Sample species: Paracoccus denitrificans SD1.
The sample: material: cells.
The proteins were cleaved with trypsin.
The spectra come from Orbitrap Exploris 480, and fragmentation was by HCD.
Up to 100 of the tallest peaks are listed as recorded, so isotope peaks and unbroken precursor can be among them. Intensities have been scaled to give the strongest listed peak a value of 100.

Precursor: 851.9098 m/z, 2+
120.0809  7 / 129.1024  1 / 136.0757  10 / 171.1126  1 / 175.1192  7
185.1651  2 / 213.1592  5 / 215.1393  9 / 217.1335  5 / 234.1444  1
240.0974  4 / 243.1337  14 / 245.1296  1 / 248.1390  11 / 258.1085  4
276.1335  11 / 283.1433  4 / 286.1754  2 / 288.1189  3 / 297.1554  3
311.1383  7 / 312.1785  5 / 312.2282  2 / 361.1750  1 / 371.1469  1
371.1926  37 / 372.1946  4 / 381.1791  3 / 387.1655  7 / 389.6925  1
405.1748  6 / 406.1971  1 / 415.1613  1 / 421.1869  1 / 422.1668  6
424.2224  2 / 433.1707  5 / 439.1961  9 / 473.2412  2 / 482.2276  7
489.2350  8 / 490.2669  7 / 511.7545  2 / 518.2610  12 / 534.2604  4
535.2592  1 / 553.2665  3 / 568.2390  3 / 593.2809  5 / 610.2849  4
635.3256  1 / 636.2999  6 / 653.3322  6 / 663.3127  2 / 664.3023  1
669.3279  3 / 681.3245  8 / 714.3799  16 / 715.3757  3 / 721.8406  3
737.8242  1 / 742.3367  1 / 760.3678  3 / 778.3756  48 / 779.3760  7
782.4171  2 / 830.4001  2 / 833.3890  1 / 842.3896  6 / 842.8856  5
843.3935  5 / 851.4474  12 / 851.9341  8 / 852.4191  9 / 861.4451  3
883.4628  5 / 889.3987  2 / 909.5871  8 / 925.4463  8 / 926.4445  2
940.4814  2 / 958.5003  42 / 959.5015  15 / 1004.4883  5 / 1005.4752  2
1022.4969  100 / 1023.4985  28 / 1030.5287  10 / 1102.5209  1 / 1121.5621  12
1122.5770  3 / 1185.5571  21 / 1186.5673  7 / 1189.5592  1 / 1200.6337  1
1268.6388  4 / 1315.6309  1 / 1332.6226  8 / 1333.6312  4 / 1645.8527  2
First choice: LEQFYPFPAQTM[+15.9949]SK, probability 0.99
Mods: oxidation on M12 | Error: -1.3 ppm | Explained intensity: 76% | Bonds covered: 11 of 13 | Protein's organism: Paracoccus denitrificans | Measured neutral mass: 1701.805 Da | Stretches of unproven order: L1-E2, S13-K14
Assignments: {"234.1444": "y2 +SK", "381.1791": "y3 +M[+15.9949]", "482.2276": "y4 +T", "610.2849": "y5 +Q", "389.6925": "y7++ +PA", "511.7545": "y9++ +PF", "1185.5571": "y10 +Y", "593.2809": "y10++", "1332.6226": "y11 +F", "243.1337": "b2 +LE", "371.1926": "b3 +Q", "518.2610": "b4 +F", "681.3245": "b5 +Y", "778.3756": "b6 +P", "925.4463": "b7 +F", "1022.4969": "b8 +P", "129.1024": "y1-H2O", "714.3799": "y7-CH4SO", "861.4451": "y8-CH4SO", "958.5003": "y9-CH4SO", "1121.5621": "y10-CH4SO", "721.8406": "y12-H2O++", "663.3127": "b5-H2O", "664.3023": "b5-NH3", "760.3678": "b6-H2O", "1004.4883": "b8-H2O", "1005.4752": "b8-NH3", "215.1393": "a2", "490.2669": "a4", "653.3322": "a5", "217.1335": "int PF-CO", "240.0974": "int EQ-H2O", "245.1296": "int PF", "248.1390": "int QF-CO", "258.1085": "int EQ", "276.1335": "int QF", "283.1433": "int FY-CO", "297.1554": "int PAQ", "311.1383": "int FY", "387.1655": "int EQF-H2O", "405.1748": "int EQF", "439.1961": "int QFY", "568.2390": "int EQFY", "120.0809": "immonium F", "136.0757": "immonium Y", "372.1946": "b3 M+1", "779.3760": "b6 M+1", "926.4445": "b7 M+1", "959.5015": "y9-CH4SO M+1", "1023.4985": "b8 M+1", "1186.5673": "y10 M+1", "1333.6312": "y11 M+1"}